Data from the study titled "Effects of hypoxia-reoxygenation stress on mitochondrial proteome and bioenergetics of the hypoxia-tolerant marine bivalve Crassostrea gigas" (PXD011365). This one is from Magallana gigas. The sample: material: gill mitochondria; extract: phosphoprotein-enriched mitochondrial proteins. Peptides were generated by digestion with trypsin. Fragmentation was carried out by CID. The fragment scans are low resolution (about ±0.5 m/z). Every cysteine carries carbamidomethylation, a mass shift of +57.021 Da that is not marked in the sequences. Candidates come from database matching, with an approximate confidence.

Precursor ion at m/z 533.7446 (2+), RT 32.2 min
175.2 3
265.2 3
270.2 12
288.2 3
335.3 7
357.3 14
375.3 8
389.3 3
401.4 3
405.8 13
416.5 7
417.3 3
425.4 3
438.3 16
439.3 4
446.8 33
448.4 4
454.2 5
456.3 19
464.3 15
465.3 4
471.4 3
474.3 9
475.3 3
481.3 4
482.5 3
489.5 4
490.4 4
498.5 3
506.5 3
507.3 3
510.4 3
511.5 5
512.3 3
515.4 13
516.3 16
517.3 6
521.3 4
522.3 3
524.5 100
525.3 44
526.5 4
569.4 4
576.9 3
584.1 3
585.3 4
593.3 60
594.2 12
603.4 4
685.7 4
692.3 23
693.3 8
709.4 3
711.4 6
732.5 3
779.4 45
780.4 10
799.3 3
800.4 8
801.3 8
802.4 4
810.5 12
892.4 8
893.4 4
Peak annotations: precursor-H2O++ = 524.5; y4 = 593.3; y6 = 779.4; y7++ = 446.8; y5 = 692.3; b5-H2O = 456.3; y3 = 464.3; y4 13C = 594.2; b3-H2O = 270.2; y6 13C = 780.4; b5 = 474.3; b8 or y7 = 892.4; b4 = 375.3; y5 13C = 693.3; y2 = 335.3; b6-H2O = 585.3; b6 = 603.4; y3 13C = 465.3; b3 = 288.2; b5 13C = 475.3; b7 = 732.5
Candidate peptides:
#1 SSLSVEECR - 99%
Calculated monoisotopic mass: 1065.4761 Da | Precursor mass error: -1.3 ppm | Matched intensity: 59% | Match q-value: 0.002 | Protein: 15 kDa selenoprotein (A0A8W8HSY3) | Residues: 24-32 | Taxon: Magallana gigas | Specificity: one end was not made by the enzyme